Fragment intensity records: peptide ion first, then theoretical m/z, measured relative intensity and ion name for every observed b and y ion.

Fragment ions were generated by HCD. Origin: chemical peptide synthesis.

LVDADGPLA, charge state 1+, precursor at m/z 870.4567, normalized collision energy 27
203.139 : 0.05 (y(2))
213.160 : 0.25 (b(2))
300.192 : 1.00 (y(3))
328.187 : 0.28 (b(3))
357.213 : 0.80 (y(4))
399.224 : 0.13 (b(4))
472.240 : 0.26 (y(5))
514.251 : 0.46 (b(5))
543.277 : 0.29 (y(6))
571.272 : 0.34 (b(6))
658.304 : 0.23 (y(7))
668.325 : 0.21 (b(7))
757.373 : 0.03 (y(8))
781.409 : 0.35 (b(8))

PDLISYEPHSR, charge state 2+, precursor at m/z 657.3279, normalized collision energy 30
175.119 : 0.03 (y(1))
213.087 : 0.50 (b(2))
262.151 : 0.02 (y(2))
326.171 : 0.73 (b(3))
399.210 : 0.01 (y(3))
438.204 : 0.02 (y(7)++)
439.255 : 0.09 (b(4))
494.746 : 0.01 (y(8)++)
496.263 : 0.32 (y(4))
526.287 : 0.03 (b(5))
551.288 : 0.02 (y(9)++)
625.305 : 0.13 (y(5))
788.369 : 0.22 (y(6))
818.393 : 0.02 (b(7))
875.401 : 1.00 (y(7))
988.485 : 0.32 (y(8))
1101.569 : 0.14 (y(9))
1216.596 : 0.09 (y(10))

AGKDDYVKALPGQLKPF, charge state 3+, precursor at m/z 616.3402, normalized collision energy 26
166.086 : 0.04 (y(1))
257.161 : 0.04 (b(3))
263.139 : 1.00 (y(2))
372.188 : 0.07 (b(4))
391.234 : 0.08 (y(3))
393.729 : 0.68 (y(7)++)
439.224 : 0.08 (b(8)++)
450.271 : 0.08 (y(8)++)
474.743 : 0.46 (b(9)++)
487.215 : 0.09 (b(5))
504.318 : 0.03 (y(4))
531.285 : 0.77 (b(10)++)
549.837 : 0.07 (y(10)++)
579.811 : 0.05 (b(11)++)
599.371 : 0.02 (y(11)++)
608.322 : 0.03 (b(12)++)
632.377 : 0.02 (y(5))
650.278 : 0.10 (b(6))
672.351 : 0.17 (b(13)++)
680.903 : 0.07 (y(12)++)
689.398 : 0.08 (y(6))
728.893 : 0.25 (b(14)++)
738.417 : 0.05 (y(13)++)
749.346 : 0.32 (b(7))
786.451 : 0.96 (y(7))
792.941 : 0.33 (b(15)++)
795.930 : 0.20 (y(14)++)
859.977 : 0.02 (y(15)++)
877.441 : 0.10 (b(8))
899.535 : 0.07 (y(8))
948.479 : 0.09 (b(9))
970.572 : 0.07 (y(9))
1061.563 : 0.24 (b(10))
1098.667 : 0.01 (y(10))
1343.695 : 0.03 (b(13))
1456.779 : 0.02 (b(14))